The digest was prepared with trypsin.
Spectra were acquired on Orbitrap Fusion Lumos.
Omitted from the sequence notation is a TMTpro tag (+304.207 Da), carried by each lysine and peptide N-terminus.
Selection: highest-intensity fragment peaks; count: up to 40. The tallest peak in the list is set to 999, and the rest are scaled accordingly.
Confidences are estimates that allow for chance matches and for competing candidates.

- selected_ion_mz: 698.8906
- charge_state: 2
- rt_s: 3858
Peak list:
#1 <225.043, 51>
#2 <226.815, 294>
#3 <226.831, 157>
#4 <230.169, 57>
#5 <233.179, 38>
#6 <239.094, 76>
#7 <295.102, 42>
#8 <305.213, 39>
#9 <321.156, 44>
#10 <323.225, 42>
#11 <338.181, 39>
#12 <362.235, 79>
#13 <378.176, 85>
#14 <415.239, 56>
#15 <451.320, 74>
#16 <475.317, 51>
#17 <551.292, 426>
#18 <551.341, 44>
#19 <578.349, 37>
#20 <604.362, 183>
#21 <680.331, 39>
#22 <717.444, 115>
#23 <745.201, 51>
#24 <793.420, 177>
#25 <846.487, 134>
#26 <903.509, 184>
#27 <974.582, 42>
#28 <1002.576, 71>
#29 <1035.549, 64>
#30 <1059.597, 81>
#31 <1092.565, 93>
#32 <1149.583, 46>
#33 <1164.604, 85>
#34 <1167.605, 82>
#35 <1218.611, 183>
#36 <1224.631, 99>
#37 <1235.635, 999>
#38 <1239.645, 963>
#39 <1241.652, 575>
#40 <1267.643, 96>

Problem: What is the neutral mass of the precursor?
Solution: The calculation (m/z − 1.00728) × 2 returns 1395.767 Da.

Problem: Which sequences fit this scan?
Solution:
* GLELQ[+0.9840]GVGYR (secure, 99%)

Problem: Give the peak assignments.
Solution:
whole tag: 305.213
y2-NH3: 321.156
y2: 338.181
b1: 362.235
y3-NH3: 378.176
b2: 475.317
y5: 551.292
b3: 604.362
y6: 680.331
b4: 717.444
y7: 793.420
b5: 846.487
b6: 903.509
a7: 974.582
b7: 1002.576
y9: 1035.549
b8: 1059.597

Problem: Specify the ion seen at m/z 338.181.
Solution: The signal at m/z 338.181 is annotated y2: the last 2 residues (YR), charge 1+.